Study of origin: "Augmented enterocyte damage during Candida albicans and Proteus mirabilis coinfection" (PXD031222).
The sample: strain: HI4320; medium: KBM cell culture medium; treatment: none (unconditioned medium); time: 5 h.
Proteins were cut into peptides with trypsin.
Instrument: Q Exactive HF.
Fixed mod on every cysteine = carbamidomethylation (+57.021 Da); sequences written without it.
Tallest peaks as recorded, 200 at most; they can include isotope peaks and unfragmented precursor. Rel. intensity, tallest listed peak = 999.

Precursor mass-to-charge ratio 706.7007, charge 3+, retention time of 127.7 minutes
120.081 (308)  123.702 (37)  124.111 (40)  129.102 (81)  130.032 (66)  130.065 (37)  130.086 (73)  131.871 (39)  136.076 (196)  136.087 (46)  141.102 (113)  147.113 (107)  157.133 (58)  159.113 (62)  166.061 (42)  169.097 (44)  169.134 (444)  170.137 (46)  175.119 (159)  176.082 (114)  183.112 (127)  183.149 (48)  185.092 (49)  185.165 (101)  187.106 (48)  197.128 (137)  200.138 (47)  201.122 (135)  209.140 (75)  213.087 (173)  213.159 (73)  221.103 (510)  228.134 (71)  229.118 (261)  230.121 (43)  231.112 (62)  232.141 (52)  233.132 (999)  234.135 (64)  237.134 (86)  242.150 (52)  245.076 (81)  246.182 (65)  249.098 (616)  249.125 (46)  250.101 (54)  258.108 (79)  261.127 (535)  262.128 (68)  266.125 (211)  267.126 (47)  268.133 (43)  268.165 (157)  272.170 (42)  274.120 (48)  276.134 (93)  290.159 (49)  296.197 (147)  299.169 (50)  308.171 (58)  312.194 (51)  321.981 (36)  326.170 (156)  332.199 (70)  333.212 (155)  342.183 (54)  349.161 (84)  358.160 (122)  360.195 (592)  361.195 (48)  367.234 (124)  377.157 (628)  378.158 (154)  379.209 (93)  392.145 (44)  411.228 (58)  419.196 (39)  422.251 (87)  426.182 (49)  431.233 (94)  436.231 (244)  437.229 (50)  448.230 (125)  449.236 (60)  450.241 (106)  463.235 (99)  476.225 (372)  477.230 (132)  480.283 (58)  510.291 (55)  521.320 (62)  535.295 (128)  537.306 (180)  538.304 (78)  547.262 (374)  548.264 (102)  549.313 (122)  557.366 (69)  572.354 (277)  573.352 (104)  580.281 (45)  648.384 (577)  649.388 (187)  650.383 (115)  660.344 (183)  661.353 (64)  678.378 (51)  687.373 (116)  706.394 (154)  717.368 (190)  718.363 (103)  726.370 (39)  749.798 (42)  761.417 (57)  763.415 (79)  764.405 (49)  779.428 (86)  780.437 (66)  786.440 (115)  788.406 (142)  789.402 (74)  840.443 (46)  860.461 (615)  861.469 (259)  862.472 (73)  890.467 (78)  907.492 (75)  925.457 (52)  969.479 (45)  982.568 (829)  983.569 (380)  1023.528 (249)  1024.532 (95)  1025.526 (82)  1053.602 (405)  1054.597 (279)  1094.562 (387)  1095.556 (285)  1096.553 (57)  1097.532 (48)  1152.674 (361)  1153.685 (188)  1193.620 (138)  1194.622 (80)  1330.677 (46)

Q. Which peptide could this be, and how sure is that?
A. [Gln->pyro-Glu]-QHQVAIGAHVAYPDLVGFGR
Certainty: 99%
Close rivals: none

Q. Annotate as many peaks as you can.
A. imm. F 120.08, imm. Y 136.08, y1 175.12, a2 221.10, y2 232.14, AIG internal 242.15, b2 249.10, b2 iso1 250.10, GAH internal 266.13, GAH internal iso1 267.13, QVA internal 299.17, AHV internal 308.17, PDL internal 326.17, a3 349.16, b3 377.16, b3 iso1 378.16, y3 379.21, y4 436.23, a4 448.23, a4 iso1 449.24, b9(2+) 463.24, b4 476.23, b4 iso1 477.23, y5 535.30, b5 547.26, b5 iso1 548.26, y6 648.38, y6 iso1 649.39, b6 660.34, b6 iso1 661.35, b7 717.37, y7 763.42, b8 788.41, b8 iso1 789.40, y8 860.46, y8 iso1 861.47, y8 iso2 862.47, b9 925.46, y9 1023.53, y9 iso1 1024.53, y9 iso2 1025.53, y10 1094.56, y10 iso1 1095.56, y10 iso2 1096.55, y11 1193.62, y11 iso1 1194.62
Likely interfering peptide: M[Oxidation]IVAPVVDVLQGR, 2+, precursor 706.90. Ions: b2 261.13, b3 360.20, b4 431.23, y5 572.35, y9 982.57, b10 1053.60, y11 1152.67